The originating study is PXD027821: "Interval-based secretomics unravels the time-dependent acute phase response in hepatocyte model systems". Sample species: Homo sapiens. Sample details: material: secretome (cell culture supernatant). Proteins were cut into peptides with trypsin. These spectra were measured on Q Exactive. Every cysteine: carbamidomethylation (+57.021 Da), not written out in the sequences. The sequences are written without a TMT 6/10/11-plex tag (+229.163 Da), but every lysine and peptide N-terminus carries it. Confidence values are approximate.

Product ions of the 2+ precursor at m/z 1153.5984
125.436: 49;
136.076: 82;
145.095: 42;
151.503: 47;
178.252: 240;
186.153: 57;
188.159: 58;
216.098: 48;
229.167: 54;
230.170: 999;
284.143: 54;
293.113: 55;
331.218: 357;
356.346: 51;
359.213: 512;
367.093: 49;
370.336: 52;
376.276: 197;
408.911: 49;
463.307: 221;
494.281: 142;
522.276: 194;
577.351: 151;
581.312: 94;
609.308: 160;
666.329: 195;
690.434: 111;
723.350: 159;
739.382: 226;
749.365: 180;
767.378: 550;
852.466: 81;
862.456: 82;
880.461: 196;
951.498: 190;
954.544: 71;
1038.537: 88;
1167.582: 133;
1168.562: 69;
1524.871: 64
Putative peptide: EYSGTIASEANTYLNSK
Match probability: 99%
Modifications: only the fixed ones; Chemical formula: C95[13C]8H162N22[15N]2O35; Precursor mass error: -0.9 ppm; Matched intensity: 82%; Backbone bonds with an ion: 14 of 16; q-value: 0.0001
Ion assignments:
125.436: 49 [none];
136.076: 82 [Imm-Y];
145.095: 42 [none];
151.503: 47 [none];
178.252: 240 [none];
186.153: 57 [none];
188.159: 58 [none];
216.098: 48 [int NT];
229.167: 54 [none];
230.170: 999 [cleaved tag];
284.143: 54 [none];
293.113: 55 [none];
331.218: 357 [a1];
356.346: 51 [none];
359.213: 512 [b1];
367.093: 49 [none];
370.336: 52 [none];
376.276: 197 [y1];
408.911: 49 [none];
463.307: 221 [y2];
494.281: 142 [a2];
522.276: 194 [b2];
577.351: 151 [y3];
581.312: 94 [a3];
609.308: 160 [b3];
666.329: 195 [b4];
690.434: 111 [y4];
723.350: 159 [none];
739.382: 226 [a5];
749.365: 180 [b5-H2O];
767.378: 550 [b5];
852.466: 81 [a6];
862.456: 82 [b6-H2O];
880.461: 196 [b6];
951.498: 190 [b7];
954.544: 71 [y6];
1038.537: 88 [b8];
1167.582: 133 [b9];
1168.562: 69 [none];
1524.871: 64 [none]